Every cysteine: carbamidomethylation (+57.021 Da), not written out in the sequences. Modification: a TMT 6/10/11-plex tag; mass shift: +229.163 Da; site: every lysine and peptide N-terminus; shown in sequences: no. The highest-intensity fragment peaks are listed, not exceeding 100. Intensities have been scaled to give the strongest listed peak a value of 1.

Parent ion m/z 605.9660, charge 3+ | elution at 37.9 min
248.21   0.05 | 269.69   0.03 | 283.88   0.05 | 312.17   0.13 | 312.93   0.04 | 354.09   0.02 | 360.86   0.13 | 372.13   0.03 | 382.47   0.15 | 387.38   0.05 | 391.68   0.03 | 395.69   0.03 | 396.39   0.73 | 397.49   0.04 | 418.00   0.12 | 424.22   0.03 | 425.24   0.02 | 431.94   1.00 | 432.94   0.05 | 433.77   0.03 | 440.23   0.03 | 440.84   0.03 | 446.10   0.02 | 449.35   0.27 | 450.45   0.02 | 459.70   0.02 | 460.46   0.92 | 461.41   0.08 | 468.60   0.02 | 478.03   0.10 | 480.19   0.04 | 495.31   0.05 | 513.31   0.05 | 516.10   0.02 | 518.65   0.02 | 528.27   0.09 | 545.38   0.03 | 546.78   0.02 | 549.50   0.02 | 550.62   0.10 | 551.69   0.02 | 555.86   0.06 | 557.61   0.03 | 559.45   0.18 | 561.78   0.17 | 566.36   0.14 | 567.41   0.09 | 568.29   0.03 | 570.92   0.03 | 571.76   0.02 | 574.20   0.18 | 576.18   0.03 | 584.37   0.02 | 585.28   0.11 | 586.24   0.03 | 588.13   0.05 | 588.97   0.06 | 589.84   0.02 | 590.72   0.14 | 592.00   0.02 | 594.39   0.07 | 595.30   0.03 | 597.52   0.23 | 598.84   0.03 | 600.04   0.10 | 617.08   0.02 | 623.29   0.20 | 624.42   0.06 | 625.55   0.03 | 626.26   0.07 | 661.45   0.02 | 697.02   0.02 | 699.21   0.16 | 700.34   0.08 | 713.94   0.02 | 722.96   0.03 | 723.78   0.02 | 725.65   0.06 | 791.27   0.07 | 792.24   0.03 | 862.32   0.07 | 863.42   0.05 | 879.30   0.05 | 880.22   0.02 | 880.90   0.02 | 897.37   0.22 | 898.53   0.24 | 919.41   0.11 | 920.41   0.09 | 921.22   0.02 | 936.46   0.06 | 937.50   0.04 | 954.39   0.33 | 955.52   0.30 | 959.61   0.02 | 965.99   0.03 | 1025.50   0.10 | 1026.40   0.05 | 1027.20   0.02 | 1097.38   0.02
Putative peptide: GHAAGPAAGPTPTEHTD
Confidence: 99%
Could also be: -
Formula: C74[13C]4H119N22[15N]O27 | Precursor mass error: +0.6 ppm | Specificity: one end was not made by the enzyme | Order not fixed by the main ion series: G1-H2, P10-T11, P12-E14
Matched peaks:
312.17	b5^2+
354.09	y3-H2O
360.86	b6^2+
372.13	y3
396.39	b7^2+ or a2
424.22	b2
431.94	b8^2+
449.35	y8^2+
460.46	b9^2+
478.03	y9^2+
495.31	b3
513.31	y10^2+
528.27	b15^3+
559.45	b11^2+
561.78	b16^3+
566.36	b4
597.52	y12^2+
600.04	prec-H2O^3+
623.29	b5
624.42	b5 isotope
661.45	y14^2+
699.21	y6
700.34	y6 isotope
862.32	b8
897.37	y8
919.41	b9
954.39	y9
1025.50	y10
1026.40	y10 isotope

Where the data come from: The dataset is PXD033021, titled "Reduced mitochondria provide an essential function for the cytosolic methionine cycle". The sample originates from Paratrimastix pyriformis. Differential centrifugation fractions (9 pellets plus cytosol); SP3 trypsin digestion; TMT10plex labelling; pooled and high-pH reversed-phase fractionated into 8 fractions; nanoLC on 50 cm EASY-Spray column, Orbitrap Fusion SPS-MS3. Recorded for this sample: material: cells; tmt channels: differential centrifugation subcellular fractions (LOPIT). Protease used: trypsin. Fragmentation was carried out by CID, with Orbitrap Fusion as the instrument. Fragments were measured at unit resolution, so match them within 0.5 m/z.